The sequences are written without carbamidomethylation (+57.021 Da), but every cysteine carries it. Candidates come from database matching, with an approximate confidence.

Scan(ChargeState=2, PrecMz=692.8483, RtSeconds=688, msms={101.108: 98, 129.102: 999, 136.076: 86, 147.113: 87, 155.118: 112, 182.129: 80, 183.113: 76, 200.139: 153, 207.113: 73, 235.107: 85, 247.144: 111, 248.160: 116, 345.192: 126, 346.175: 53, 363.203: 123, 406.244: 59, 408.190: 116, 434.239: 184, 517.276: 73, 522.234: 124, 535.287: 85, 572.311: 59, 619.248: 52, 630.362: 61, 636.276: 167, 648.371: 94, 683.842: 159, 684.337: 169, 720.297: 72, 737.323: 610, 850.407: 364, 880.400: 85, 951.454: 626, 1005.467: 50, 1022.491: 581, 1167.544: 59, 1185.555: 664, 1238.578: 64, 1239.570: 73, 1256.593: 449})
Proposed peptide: KAYATITNNCTK, probability 99%
Elemental formula: C58H97N17O20S; Monoisotopic mass: 1383.6816 Da; Precursor error: +0.3 ppm; Explained intensity: 95%; Backbone bonds with an ion: 11 of 11; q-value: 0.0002; From protein: Titin (TTN, Q8WZ42); Residues: 26170-26181
Fragment ions:
ion	m/z
a1+	101.11
y1-H2O+	129.10
imm. Y	136.08
y1+	147.11
b2-H2O+	182.13
b2-NH3+	183.11
b2+	200.14
internal-AY-CO	207.11
internal-AY	235.11
y2+	248.16
b3-H2O+	345.19
b3-NH3+	346.18
b3+	363.20
a4+	406.24
y3+	408.19
b4+	434.24
b5-H2O+	517.28
y4+	522.23
b5+	535.29
y5-NH3+	619.25
b6-H2O+	630.36
y5+	636.28
b6+	648.37
precursor-H2O++	683.84
precursor-NH3++	684.34
y6-NH3+	720.30
y6+	737.32
y7+	850.41
y8+	951.45
y9-NH3+	1005.47
y9+	1022.49
y10-H2O+	1167.54
y10+	1185.56
b11+	1238.58
y11-NH3+	1239.57
y11+	1256.59

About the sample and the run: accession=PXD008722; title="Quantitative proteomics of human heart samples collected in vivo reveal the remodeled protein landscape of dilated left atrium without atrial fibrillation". The sample was taken from Homo sapiens. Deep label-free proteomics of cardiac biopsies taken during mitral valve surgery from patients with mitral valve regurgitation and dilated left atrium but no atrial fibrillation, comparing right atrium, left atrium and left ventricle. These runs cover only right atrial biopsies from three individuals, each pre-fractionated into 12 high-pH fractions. Conditions of this sample: material: right atrium biopsy; clinical group: mitral valve regurgitation; fraction: 6. The proteins had been digested by trypsin. Acquisition details: instrument Q Exactive, fragmentation HCD.